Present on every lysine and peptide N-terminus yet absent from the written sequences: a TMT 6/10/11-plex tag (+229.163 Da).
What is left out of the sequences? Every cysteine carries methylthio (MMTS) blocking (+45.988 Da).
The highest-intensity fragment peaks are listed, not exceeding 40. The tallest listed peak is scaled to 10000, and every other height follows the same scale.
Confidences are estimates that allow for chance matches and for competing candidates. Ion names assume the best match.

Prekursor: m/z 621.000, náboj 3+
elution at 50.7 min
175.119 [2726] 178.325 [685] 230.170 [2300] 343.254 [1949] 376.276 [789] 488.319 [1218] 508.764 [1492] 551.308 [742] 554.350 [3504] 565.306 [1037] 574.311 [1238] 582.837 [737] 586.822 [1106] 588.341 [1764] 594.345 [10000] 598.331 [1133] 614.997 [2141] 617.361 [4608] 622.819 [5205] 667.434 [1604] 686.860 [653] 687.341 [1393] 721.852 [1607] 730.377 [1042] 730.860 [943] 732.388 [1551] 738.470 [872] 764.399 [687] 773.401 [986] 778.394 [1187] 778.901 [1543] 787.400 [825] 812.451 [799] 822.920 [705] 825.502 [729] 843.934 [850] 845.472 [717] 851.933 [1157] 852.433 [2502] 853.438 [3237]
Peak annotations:
175.119 y_1 +R
488.319 y_4 +SLL
617.361 y_5 +E
732.388 y_6 +D
845.472 y_7 +L
508.764 b_4++
565.306 b_5++ +L
622.819 b_6++ +D
687.341 b_7++ +E
730.860 b_8++ +S
787.400 b_9++ +L
843.934 b_10++ +L
812.451 b_2-H2O
721.852 b_8-H2O++
778.394 b_9-H2O++
588.341 parent-H3PO4+++
614.997 parent-H2O+++
230.170 tag ion
778.901 b_9-H2O++ isotope
Rank 1: Y(ph)KGELDESLLR
Estimated confidence: 99%
Theoretical neutral mass: 1859.9800 Da
Share of listed intensity explained: 48%
Bonds covered: 7 of 10
Protein: Myomesin-1 (Myom1, Q62234)
Residues: 353-363
Species: Mus musculus
Order not fixed by the main ion series: Y1-E4

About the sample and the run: Organism(s): Mus musculus. The sample: strain: C57BL/6J; material: quadriceps muscle; extract: TiO2 phosphopeptide enrichment (acetyl-lysine flow-through); sex: female; mixed groups: young, aged, aged + Corylin, pooled reference. The digesting enzyme was trypsin. Measurements were performed with Orbitrap Fusion Lumos as the instrument.